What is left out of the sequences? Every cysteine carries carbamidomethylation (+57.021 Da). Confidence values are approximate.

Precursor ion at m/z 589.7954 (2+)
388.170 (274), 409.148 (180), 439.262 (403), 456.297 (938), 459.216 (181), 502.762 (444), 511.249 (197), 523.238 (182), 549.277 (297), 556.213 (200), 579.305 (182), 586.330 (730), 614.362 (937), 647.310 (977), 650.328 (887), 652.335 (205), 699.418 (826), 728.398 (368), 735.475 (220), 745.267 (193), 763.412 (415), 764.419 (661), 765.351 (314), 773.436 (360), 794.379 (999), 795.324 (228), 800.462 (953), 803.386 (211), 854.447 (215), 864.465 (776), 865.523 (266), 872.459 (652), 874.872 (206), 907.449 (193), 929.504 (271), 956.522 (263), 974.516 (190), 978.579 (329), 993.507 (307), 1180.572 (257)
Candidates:
#1 NAETITNLM(ox)R [almost certain, 99%]
Modified residues: oxidation on M9; Elemental formula: C47H83N15O18S; Calculated mass: 1177.5761 Da; From protein: Uncharacterized CCDC90 family protein C3H1.08c, mitochondrial (SPAC3H1.08c, Q10073); Precursor neutral mass: 1177.576 Da
Annotation: 511.249 (b5-H2O), 549.277 (y4), 586.330 (y5-CH4SO), 650.328 (y5), 699.418 (y6-CH4SO), 763.412 (y6), 800.462 (y7-CH4SO), 864.465 (y7), 929.504 (y8-CH4SO), 993.507 (y8)

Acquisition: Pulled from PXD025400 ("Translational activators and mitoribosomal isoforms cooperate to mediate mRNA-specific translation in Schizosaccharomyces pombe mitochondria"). The sample was prepared from Schizosaccharomyces pombe 927. Experimental condition: material: mitochondria; extract: anti-cMyc immunoprecipitate. Proteins were cut into peptides with trypsin. The spectra were recorded on timsTOF Pro.